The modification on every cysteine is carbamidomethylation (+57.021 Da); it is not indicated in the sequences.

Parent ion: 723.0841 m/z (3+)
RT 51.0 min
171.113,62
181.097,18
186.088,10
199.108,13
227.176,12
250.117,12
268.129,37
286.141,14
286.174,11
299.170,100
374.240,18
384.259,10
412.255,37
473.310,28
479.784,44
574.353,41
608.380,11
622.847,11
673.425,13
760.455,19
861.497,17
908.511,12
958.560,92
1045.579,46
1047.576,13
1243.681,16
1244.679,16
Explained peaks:
y3 +QVK: 374.240
y4 +V: 473.310
y5 +T: 574.353
y6 +V: 673.425
y7 +S: 760.455
y8 +T: 861.497
y9 +P: 958.560
y9++: 479.784
y10 +S: 1045.579
y12 +PT: 1243.681
b2 +LG: 171.113
b3 +Q: 299.170
b4 +L: 412.255
b6-H2O: 608.380
a4: 384.259
internal-PT-H2O: 181.097
internal-GQ: 186.088
internal-PT: 199.108
internal-LL: 227.176
internal-PTS-H2O: 268.129
internal-PTS: 286.141
internal-LTA: 286.174
y12 isotope: 1244.679
What it could be:
- LGQLLTALNPTSPTSVTVQVK | 99%
PTMs: none
Chemical formula: C96H167N25O31
Precursor mass error: +2.1 ppm
Taxon: Amycolatopsis mediterranei
Precursor neutral mass: 2166.230 Da

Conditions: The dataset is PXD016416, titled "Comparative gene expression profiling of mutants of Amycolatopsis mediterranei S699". The biological material was derived from Amycolatopsis mediterranei S699. Sample conditions: material: cells. Digestion of the proteins employed trypsin. What were the spectra measured on? Q Exactive.